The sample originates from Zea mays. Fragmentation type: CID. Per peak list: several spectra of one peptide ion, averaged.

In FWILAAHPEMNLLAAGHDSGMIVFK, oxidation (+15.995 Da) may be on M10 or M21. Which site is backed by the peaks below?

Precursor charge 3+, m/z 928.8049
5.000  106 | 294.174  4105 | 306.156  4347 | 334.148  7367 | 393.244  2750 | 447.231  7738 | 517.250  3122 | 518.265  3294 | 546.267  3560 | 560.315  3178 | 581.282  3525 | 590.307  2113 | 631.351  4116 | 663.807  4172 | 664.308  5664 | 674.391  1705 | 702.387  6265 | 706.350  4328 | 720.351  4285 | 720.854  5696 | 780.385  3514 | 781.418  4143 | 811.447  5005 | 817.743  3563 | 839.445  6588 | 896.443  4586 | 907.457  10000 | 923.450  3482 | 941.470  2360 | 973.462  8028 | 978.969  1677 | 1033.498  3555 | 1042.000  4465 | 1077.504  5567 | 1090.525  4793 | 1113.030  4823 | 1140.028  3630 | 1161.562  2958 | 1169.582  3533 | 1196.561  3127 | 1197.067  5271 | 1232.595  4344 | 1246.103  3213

M10 fits y8 at 896.443, y10 at 1090.525 and y12 at 1232.595; the alternative, M21, fails to. Site = M10; peptide = FWILAAHPEM(+15.99)NLLAAGHDSGMIVFK.

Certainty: near certain, 99%
Fragment ions:
mz,ion
294.174,y2
306.156,a2
334.148,b2
393.244,y3
447.231,b3
517.250,y9++
560.315,b4
581.282,y11++
631.351,b5
663.807,b11++
664.308,b11++ iso1
674.391,a6
702.387,b6
720.351,b12++
720.854,b12++ iso1
781.418,y7
811.447,a7
817.743,y23+++
839.445,b7
896.443,y8
907.457,parent-CH4SO+++
941.470,y18-CH4SO++
973.462,y18++
1033.498,y9
1042.000,y19++
1077.504,y20++
1090.525,y10
1113.030,y21++
1140.028,b21++
1161.562,y11
1169.582,y22++
1196.561,b22++
1197.067,b22++ iso1
1232.595,y12
1246.103,b23++